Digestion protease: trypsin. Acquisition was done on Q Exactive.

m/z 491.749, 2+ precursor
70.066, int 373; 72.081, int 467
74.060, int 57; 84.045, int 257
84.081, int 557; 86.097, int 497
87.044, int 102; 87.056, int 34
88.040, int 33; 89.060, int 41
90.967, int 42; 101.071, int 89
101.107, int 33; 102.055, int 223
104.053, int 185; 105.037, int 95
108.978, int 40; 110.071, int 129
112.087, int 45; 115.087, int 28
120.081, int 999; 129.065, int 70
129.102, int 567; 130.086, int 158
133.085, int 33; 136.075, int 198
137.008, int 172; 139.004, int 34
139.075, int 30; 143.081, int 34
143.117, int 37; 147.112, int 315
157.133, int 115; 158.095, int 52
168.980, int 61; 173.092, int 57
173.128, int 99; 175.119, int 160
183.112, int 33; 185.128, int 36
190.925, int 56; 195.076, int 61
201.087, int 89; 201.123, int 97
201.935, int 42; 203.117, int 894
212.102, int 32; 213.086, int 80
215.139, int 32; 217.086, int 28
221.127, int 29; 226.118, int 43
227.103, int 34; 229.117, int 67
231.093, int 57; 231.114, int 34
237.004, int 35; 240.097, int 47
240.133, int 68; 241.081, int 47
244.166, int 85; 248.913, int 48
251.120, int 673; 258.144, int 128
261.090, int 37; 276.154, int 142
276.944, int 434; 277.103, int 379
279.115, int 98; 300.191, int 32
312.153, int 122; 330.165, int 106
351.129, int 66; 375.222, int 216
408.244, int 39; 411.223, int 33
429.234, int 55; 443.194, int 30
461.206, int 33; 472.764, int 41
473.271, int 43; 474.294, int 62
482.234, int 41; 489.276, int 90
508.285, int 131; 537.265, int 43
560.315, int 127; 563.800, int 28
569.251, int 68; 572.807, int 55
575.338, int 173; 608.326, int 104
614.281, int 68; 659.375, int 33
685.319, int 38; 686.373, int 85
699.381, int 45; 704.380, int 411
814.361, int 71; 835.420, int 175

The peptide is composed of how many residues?
Residues: 8.

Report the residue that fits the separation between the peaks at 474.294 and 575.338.
Taking the difference yields 101.044, in agreement with threonine (T), residue mass 101.048.

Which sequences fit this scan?
FMETVVEK
Posterior probability: 0.99

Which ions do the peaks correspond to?
72.081: imm. V
74.060: imm. T
84.045: imm. E-H2O
84.081: imm. K-NH3
101.107: imm. K
102.055: imm. E
104.053: imm. M
120.081: imm. F
129.102: y1-H2O
130.086: y1-NH3
147.112: y1
251.120: a2
258.144: y2-H2O
276.154: y2
279.115: b2
300.191: internal TVV
312.153: internal ETV-H2O
330.165: internal ETV
375.222: y3
429.234: internal ETVV
461.206: internal METV
474.294: y4
575.338: y5
686.373: y6-H2O
704.380: y6
835.420: y7

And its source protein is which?
Clusterin (CLU, A0A5F7ZJ02, Macaca mulatta), residues 470 to 477.

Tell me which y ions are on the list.
y1, y2, y3, y4, y5, y6 and y7.